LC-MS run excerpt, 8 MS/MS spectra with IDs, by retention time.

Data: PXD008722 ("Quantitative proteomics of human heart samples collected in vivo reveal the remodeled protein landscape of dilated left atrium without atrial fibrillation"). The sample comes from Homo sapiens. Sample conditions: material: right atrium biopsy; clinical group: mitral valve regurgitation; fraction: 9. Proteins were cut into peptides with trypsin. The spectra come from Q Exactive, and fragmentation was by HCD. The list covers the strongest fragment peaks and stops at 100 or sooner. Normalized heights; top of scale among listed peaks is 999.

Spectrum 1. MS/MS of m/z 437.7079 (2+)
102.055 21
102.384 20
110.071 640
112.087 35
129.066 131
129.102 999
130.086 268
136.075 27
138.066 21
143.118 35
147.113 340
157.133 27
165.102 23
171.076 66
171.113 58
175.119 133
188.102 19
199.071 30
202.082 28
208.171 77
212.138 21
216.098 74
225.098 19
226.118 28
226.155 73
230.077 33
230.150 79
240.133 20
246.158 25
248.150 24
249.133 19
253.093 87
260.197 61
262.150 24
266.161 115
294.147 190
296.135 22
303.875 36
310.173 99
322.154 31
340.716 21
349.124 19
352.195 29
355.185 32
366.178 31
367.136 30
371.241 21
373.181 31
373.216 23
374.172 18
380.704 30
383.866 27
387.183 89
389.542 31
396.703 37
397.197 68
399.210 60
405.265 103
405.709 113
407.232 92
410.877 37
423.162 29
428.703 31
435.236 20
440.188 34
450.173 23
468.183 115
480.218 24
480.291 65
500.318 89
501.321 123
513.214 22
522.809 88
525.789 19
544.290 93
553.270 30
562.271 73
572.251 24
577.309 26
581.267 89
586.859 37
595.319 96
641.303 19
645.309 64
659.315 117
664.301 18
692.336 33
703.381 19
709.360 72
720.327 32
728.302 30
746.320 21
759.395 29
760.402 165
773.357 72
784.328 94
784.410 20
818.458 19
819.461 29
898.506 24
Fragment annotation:
m/z 129.102: y(1)-H2O
m/z 110.071: imm. H
m/z 147.113: y(1)
m/z 130.086: y(1)-NH3
m/z 294.147: y(2)
m/z 659.315: y(5)
m/z 468.183: b(4)
m/z 405.709: precursor-CH4SO^2
m/z 595.319: y(5)-CH4SO
m/z 544.290: y(4)
m/z 407.232: y(3)
m/z 581.267: b(5)
m/z 387.183: y(6)^2
m/z 230.150: y(2)-CH4SO
m/z 216.098: b(2)
m/z 773.357: y(6)
m/z 709.360: y(6)-CH4SO
m/z 480.291: y(4)-CH4SO
m/z 440.188: a(4)
m/z 355.185: y(6)-CH4SO^2
m/z 366.178: int. N[Deamidated]HI
m/z 428.703: precursor-H2O^2
m/z 553.270: a(5)
m/z 199.071: b(2)-NH3
m/z 367.136: int. NN[Deamidated]H
m/z 728.302: b(6)
m/z 480.218: int. NN[Deamidated]HI
m/z 450.173: b(4)-H2O
m/z 513.214: int. N[Deamidated]HIM[Oxidation]
m/z 188.102: a(2)
m/z 664.301: b(6)-CH4SO
ID: TNN[Deamidated]HIM[Oxidation]K [secure, 99%]

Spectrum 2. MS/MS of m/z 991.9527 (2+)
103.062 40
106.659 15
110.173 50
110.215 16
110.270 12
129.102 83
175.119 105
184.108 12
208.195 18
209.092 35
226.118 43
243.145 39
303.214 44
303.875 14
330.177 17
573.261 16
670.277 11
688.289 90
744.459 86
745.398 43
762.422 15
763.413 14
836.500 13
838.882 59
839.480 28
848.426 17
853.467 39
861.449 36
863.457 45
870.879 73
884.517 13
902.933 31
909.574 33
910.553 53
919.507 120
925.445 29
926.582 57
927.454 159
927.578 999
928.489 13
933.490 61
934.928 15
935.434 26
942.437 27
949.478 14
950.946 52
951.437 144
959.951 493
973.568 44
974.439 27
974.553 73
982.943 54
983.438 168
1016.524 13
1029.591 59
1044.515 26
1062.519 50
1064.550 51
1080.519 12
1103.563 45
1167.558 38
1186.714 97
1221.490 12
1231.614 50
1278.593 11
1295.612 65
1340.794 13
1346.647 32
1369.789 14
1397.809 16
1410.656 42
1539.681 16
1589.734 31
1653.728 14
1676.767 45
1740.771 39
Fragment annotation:
m/z 959.951: precursor-CH4SO^2
m/z 983.438: precursor-NH3^2
m/z 175.119: y(1)
m/z 688.289: b(6)
m/z 870.879: y(14)^2
m/z 1295.612: y(10)
m/z 933.490: y(7)
m/z 838.882: y(14)-CH4SO^2
m/z 982.943: precursor-H2O^2
m/z 1231.614: y(10)-CH4SO
m/z 1676.767: y(14)-CH4SO
m/z 1103.563: y(9)-CH4SO
m/z 303.214: y(2)
m/z 226.118: b(2)-NH3
m/z 745.398: y(5)-NH3
m/z 1410.656: y(11)
m/z 243.145: b(2)
m/z 1740.771: y(14)
m/z 1167.558: y(9)
m/z 1346.647: y(11)-CH4SO
m/z 1589.734: y(13)-CH4SO
m/z 902.933: y(15)-CH4SO^2
m/z 935.434: y(15)^2 13C
m/z 330.177: b(3)
m/z 573.261: b(5)
m/z 1539.681: y(12)
m/z 762.422: y(5)
m/z 934.928: y(15)^2
m/z 1653.728: y(13)
m/z 1016.524: y(8)-CH4SO
m/z 1221.490: b(11)
m/z 1080.519: y(8)
m/z 1278.593: y(10)-NH3
m/z 670.277: b(6)-H2O
ID: NKSNEDQSM[Oxidation]GNW[Dioxidation]QIKR [probable, 85%] / anything else [outside chance, 15%]

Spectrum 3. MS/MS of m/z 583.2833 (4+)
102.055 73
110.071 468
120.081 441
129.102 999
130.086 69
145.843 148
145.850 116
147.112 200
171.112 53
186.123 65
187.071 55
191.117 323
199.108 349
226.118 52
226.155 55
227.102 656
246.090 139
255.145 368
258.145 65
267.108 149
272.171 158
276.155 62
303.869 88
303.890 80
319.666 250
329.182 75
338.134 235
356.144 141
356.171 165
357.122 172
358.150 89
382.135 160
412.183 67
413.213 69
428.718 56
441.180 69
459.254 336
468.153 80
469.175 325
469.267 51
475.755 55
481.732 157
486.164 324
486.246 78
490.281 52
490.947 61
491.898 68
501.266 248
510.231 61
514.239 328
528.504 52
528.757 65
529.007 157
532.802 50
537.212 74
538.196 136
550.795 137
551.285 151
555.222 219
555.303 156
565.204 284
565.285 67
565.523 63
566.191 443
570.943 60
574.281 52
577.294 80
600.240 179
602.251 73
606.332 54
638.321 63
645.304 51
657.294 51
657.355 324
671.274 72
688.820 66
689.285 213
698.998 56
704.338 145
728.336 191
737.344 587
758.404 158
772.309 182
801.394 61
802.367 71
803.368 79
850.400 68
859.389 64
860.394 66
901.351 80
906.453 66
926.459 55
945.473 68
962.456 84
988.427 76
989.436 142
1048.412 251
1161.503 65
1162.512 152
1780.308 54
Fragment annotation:
m/z 129.102: y(1)-H2O
m/z 737.344: y(12)^2
m/z 110.071: imm. H
m/z 120.081: imm. F
m/z 191.117: a(2)
m/z 1048.412: y(8)
m/z 501.266: int. EDKK
m/z 147.112: y(1)
m/z 728.336: b(6)
m/z 772.309: y(6)
m/z 600.240: b(5)
m/z 356.171: b(3)
m/z 382.135: int. HED
m/z 529.007: y(17)^4 13C2
m/z 1162.512: y(9) 13C
m/z 704.338: y(17)^3
m/z 577.294: y(14)^3
m/z 901.351: y(7)
m/z 102.055: imm. E
m/z 413.213: y(3)
m/z 130.086: y(1)-NH3
m/z 491.898: y(12)^3
m/z 688.820: y(11)^2
m/z 528.757: y(17)^4 13C
m/z 1161.503: y(9)
m/z 258.145: y(2)-H2O
m/z 276.155: y(2)
m/z 510.231: int. HEDK
m/z 801.394: y(13)^2
m/z 428.718: b(7)^2
m/z 528.504: y(17)^4
m/z 645.304: y(10)^2
ID: AFHEDKKPSKLFEDDEHEK via the M+1 peak [secure, 99%]

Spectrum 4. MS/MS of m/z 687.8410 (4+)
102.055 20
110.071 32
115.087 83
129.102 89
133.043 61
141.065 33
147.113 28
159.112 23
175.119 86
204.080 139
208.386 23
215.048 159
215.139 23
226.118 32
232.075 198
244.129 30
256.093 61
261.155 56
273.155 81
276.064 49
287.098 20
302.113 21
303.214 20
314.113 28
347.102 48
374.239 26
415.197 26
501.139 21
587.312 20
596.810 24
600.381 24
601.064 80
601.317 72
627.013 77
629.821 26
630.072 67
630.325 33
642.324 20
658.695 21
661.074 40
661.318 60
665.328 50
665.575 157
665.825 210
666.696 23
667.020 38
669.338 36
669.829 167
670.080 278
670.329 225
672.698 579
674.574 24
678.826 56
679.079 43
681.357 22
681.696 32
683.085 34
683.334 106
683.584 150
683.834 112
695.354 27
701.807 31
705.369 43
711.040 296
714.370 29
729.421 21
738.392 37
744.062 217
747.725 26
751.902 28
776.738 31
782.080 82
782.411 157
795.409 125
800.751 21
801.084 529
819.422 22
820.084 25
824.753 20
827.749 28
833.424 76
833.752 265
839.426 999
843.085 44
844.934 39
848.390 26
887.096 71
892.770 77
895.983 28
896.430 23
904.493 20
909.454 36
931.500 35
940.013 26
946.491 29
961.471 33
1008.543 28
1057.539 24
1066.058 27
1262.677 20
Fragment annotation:
m/z 839.426: y(22)^3
m/z 672.698: y(17)^3
m/z 801.084: y(21)^3
m/z 711.040: y(18)^3
m/z 670.080: y(23)^4 13C
m/z 670.329: y(23)^4 13C2
m/z 744.062: y(19)^3
m/z 232.075: b(2)
m/z 669.829: y(23)^4
m/z 782.411: y(20)^3 13C
m/z 683.584: precursor-NH3^4 13C
m/z 204.080: a(2)
m/z 683.834: precursor-NH3^4 13C2
m/z 683.334: precursor-NH3^4
m/z 175.119: y(1)
m/z 782.080: y(20)^3
m/z 601.064: y(21)^4
m/z 892.770: y(23)^3
m/z 627.013: y(16)^3
m/z 601.317: y(21)^4 13C
m/z 630.072: y(22)^4 13C
m/z 133.043: imm. C(cam)
m/z 276.064: int. C[Carbamidomethyl]D
m/z 347.102: b(3)
m/z 931.500: y(16)-NH3^2
m/z 683.085: precursor-H2O^4
m/z 630.325: y(22)^4 13C2
m/z 110.071: imm. H
m/z 226.118: int. AAT-H2O
m/z 244.129: int. AAT
m/z 895.983: y(15)-NH3^2
m/z 1008.543: y(17)^2
m/z 1066.058: y(18)^2
m/z 629.821: y(22)^4
m/z 940.013: y(16)^2
m/z 600.381: y(5)
m/z 1057.539: y(18)-NH3^2
m/z 215.139: int. IT
m/z 729.421: y(6)
m/z 501.139: b(5)-NH3
m/z 904.493: y(15)^2
m/z 102.055: imm. E
m/z 287.098: int. DGN
ID: AC[Carbamidomethyl]DGNVDHAATHITNRREELAQIR via the M+1 peak [secure, 99%]

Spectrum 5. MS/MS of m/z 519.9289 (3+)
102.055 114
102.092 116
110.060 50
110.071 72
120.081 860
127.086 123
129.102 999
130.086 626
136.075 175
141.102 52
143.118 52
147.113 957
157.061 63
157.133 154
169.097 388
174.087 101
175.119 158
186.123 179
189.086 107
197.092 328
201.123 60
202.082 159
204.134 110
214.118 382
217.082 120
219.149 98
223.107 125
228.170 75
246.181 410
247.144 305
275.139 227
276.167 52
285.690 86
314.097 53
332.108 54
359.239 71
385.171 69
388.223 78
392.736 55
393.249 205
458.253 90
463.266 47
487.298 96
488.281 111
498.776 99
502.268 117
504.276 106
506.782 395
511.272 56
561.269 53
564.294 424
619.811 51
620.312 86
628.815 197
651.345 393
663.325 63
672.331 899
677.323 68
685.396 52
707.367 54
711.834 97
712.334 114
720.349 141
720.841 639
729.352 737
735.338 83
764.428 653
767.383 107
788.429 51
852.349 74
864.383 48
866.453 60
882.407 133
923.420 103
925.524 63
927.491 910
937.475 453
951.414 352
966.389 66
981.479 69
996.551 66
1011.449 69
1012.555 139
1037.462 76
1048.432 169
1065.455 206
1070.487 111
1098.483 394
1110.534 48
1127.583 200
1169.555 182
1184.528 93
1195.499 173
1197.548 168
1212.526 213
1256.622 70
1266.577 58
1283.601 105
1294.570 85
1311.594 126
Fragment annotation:
m/z 129.102: y(1)-H2O
m/z 147.113: y(1)
m/z 672.331: y(12)^2
m/z 120.081: imm. F
m/z 729.352: y(13)^2
m/z 720.841: y(13)-NH3^2
m/z 130.086: y(1)-NH3
m/z 564.294: y(10)^2
m/z 246.181: y(2)
m/z 506.782: y(9)^2
m/z 214.118: b(2)
m/z 197.092: b(2)-NH3
m/z 247.144: int. VF
m/z 1065.455: b(10)
m/z 393.249: y(3)
m/z 1127.583: y(10)
m/z 628.815: y(11)^2
m/z 186.123: a(2)
m/z 136.075: imm. Y
m/z 1048.432: b(10)-NH3
m/z 202.082: int. NS
m/z 720.349: y(13)-H2O^2
m/z 1012.555: y(9)
m/z 1311.594: b(12)
m/z 217.082: int. SE
m/z 102.055: imm. E
m/z 189.086: int. SE-CO
m/z 1283.601: a(12)
m/z 174.087: int. NS-CO
m/z 219.149: int. VF-CO
m/z 620.312: y(11)-H2O^2 13C
m/z 1294.570: b(12)-NH3
m/z 1037.462: a(10)
m/z 228.170: y(2)-H2O
m/z 1256.622: y(11)
m/z 663.325: y(12)-H2O^2
m/z 925.524: y(8)
m/z 332.108: int. SED
m/z 314.097: int. SED-H2O
m/z 619.811: y(11)-H2O^2
m/z 463.266: y(8)^2
ID: VNSEDSGRYGVFVK via the M+1 peak [secure, 99%]

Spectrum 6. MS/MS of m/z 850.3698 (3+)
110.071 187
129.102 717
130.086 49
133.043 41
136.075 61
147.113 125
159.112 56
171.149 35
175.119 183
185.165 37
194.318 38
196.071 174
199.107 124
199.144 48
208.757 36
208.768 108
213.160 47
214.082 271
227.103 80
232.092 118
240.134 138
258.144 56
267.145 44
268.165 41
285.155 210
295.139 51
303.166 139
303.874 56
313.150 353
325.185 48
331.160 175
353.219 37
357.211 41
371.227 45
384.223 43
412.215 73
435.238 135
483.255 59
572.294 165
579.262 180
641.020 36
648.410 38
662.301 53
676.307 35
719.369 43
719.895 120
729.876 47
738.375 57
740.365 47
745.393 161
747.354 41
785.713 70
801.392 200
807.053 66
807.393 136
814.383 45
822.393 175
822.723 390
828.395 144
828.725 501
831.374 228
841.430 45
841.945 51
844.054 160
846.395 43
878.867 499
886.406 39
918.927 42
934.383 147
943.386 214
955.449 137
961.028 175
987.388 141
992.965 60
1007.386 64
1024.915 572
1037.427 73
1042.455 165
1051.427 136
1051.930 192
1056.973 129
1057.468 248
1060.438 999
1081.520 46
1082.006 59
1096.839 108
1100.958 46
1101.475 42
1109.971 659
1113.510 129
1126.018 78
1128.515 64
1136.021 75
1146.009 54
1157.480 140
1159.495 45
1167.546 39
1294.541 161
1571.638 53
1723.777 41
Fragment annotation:
m/z 1060.438: y(16)^2
m/z 129.102: y(1)-H2O
m/z 1109.971: y(17)^2
m/z 1024.915: y(15)^2
m/z 878.867: y(13)^2
m/z 313.150: b(4)-H2O
m/z 214.082: b(3)-H2O
m/z 943.386: y(14)^2
m/z 1051.930: y(16)-NH3^2
m/z 110.071: imm. H
m/z 331.160: b(4)
m/z 572.294: y(4)
m/z 1042.455: y(7)
m/z 1294.541: y(9)
m/z 934.383: y(14)-H2O^2
m/z 1157.480: y(8)
m/z 303.166: a(4)
m/z 1051.427: y(16)-H2O^2
m/z 435.238: y(3)
m/z 147.113: y(1)
m/z 232.092: b(3)
m/z 412.215: b(5)-H2O
m/z 136.075: imm. Y
m/z 483.255: b(6)-H2O
m/z 1571.638: y(11)
m/z 130.086: y(1)-NH3
m/z 199.144: int. VV
m/z 1100.958: y(17)-H2O^2
m/z 1159.495: y(18)^2
m/z 719.369: y(5)
m/z 357.211: int. SVVA
m/z 133.043: imm. C(cam)
m/z 171.149: int. VV-CO
ID: GSSVVAYEGQSW[Trp->Kynurenin]HDYC[Carbamidomethyl]FHC[Carbamidomethyl]KK [probable, 85%] / anything else [outside chance, 15%]

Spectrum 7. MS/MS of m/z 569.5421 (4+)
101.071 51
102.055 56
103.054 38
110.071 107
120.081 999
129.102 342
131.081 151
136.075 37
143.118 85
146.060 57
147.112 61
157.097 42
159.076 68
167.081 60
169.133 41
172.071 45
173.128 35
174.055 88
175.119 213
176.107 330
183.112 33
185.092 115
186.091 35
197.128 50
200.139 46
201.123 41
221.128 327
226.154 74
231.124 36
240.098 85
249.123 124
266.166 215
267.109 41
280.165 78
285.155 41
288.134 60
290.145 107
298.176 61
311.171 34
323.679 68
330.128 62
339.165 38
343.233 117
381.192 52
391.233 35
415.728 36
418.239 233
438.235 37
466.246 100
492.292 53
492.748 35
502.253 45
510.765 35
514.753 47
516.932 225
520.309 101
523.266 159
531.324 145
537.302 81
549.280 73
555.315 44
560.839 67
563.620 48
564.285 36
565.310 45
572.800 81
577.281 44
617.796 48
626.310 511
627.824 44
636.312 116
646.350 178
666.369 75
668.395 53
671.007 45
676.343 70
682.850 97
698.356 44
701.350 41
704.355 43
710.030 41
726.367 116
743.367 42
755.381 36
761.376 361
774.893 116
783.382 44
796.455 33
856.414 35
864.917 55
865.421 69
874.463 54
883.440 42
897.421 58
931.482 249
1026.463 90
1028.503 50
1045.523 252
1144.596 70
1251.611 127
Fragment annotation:
m/z 120.081: imm. F
m/z 761.376: y(6)
m/z 221.128: a(2)
m/z 1045.523: y(9)
m/z 931.482: y(8)
m/z 418.239: y(3)
m/z 266.166: y(4)^2
m/z 175.119: y(1)
m/z 646.350: y(5)
m/z 523.266: y(9)^2
m/z 131.081: int. TG-CO
m/z 531.324: y(4)
m/z 249.123: b(2)
m/z 290.145: y(2)
m/z 110.071: imm. H
m/z 466.246: y(8)^2
m/z 572.800: y(10)^2
m/z 666.369: b(6)-H2O
m/z 676.343: y(17)^3
m/z 1144.596: y(10)
m/z 865.421: y(14)^2 13C
m/z 323.679: y(5)^2
m/z 159.076: int. TG
m/z 288.134: b(3)-H2O
m/z 102.055: imm. E
m/z 864.917: y(14)^2
m/z 874.463: y(7)
m/z 381.192: y(6)^2
m/z 101.071: imm. Q
m/z 1028.503: y(9)-NH3
m/z 514.753: y(9)-NH3^2
m/z 172.071: int. NG
m/z 502.253: b(8)^2
m/z 627.824: y(11)-H2O^2
m/z 743.367: y(6)-H2O
m/z 285.155: int. NGL
m/z 710.030: y(18)^3
m/z 267.109: int. HE
m/z 701.350: b(12)^2
m/z 564.285: y(10)-NH3^2
ID: FTGIKHEW[Trp->Kynurenin]QVNGLDDIKDR [probable, 85%] / anything else [outside chance, 15%]

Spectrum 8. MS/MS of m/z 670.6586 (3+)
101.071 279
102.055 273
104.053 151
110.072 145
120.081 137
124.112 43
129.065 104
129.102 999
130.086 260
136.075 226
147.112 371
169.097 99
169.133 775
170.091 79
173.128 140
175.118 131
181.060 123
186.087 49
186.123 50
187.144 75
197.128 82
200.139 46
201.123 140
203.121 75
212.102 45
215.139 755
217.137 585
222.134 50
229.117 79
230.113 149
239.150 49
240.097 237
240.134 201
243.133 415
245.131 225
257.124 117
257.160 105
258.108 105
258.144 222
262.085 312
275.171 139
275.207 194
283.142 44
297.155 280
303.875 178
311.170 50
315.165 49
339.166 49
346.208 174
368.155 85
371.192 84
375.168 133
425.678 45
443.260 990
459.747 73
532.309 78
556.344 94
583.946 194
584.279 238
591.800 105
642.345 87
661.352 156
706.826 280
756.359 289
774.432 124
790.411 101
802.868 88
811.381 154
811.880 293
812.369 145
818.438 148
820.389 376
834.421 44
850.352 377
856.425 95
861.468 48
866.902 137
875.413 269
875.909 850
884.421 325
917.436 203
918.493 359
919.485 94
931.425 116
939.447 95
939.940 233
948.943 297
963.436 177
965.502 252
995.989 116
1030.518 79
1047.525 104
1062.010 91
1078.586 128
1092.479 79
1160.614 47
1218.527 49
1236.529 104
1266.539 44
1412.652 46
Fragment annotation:
m/z 129.102: y(1)-H2O
m/z 875.909: y(15)-NH3^2
m/z 215.139: a(2)
m/z 243.133: b(2)
m/z 850.352: b(7)
m/z 820.389: y(14)^2
m/z 147.112: y(1)
m/z 918.493: y(8)
m/z 884.421: y(15)^2
m/z 948.943: y(16)^2
m/z 811.880: y(14)-NH3^2
m/z 756.359: y(13)^2
m/z 706.826: y(12)^2
m/z 101.071: imm. Q
m/z 102.055: imm. E
m/z 875.413: y(15)-H2O^2
m/z 130.086: y(1)-NH3
m/z 240.097: int. EQ-H2O
m/z 939.940: y(16)-H2O^2
m/z 258.144: y(4)-NH3^2
m/z 275.207: y(2)
m/z 963.436: b(8)
m/z 661.352: y(5)
m/z 811.381: y(14)-H2O^2
m/z 230.113: int. EQ-CO
m/z 173.128: int. SL-CO
m/z 201.123: int. SL
m/z 774.432: y(6)
m/z 257.124: int. QQ
m/z 258.108: int. EQ
m/z 1047.525: y(9)
m/z 1236.529: b(11)
m/z 371.192: b(3)
m/z 1092.479: b(9)
m/z 532.309: y(4)
m/z 459.747: y(8)^2
m/z 1218.527: b(11)-H2O
m/z 861.468: y(7)
m/z 1160.614: y(10)
m/z 1412.652: y(12)
ID: LEQQVDDLEGSLEQEKK + a sodium ion in place of a proton (+21.982 Da) (site open) [probable, 90%]